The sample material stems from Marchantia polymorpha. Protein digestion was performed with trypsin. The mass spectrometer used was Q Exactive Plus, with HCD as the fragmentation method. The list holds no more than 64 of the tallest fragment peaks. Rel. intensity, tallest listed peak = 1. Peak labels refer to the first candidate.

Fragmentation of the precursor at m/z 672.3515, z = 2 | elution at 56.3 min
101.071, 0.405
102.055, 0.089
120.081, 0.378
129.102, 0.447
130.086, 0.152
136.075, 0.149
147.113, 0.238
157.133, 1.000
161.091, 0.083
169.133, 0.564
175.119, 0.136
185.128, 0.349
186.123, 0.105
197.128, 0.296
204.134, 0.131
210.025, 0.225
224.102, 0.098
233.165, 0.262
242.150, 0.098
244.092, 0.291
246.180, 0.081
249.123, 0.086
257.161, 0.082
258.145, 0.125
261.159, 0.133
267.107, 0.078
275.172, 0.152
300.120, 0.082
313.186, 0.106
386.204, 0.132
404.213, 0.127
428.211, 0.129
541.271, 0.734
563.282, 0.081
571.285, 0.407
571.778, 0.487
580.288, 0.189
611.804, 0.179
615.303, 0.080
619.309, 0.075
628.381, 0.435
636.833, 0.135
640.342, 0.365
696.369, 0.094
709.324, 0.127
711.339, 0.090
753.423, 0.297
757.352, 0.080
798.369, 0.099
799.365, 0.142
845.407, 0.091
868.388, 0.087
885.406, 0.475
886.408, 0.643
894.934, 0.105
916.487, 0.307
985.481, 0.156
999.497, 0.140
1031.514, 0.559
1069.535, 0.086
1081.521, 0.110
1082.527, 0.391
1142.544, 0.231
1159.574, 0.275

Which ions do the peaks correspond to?
101.071 immonium Q
102.055 immonium E
129.102 y1-18
130.086 y1-17
136.075 immonium Y
147.113 y1
157.133 a2
185.128 b2
242.150 LQ internal
244.092 QD internal
257.161 y2-18
258.145 y2-17
267.107 HE internal
275.172 y2
313.186 b3
386.204 y3-18
404.213 y3
428.211 b4
541.271 y4
571.285 y9-18^2
571.778 y9-17^2
580.288 y9^2
636.833 y10^2
640.342 y5
753.423 y6
916.487 y7
1031.514 y8
1069.535 b9
1142.544 y9-17
1159.574 y9

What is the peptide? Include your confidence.
1) ALQDYLVHEQK (confidence 99%)
Likely interfering peptide: IFPVSSGGSTYAR (2+), giving y1 175.119, b2 261.159, y7 711.339, y8 798.369, y9 885.406, y11 1081.521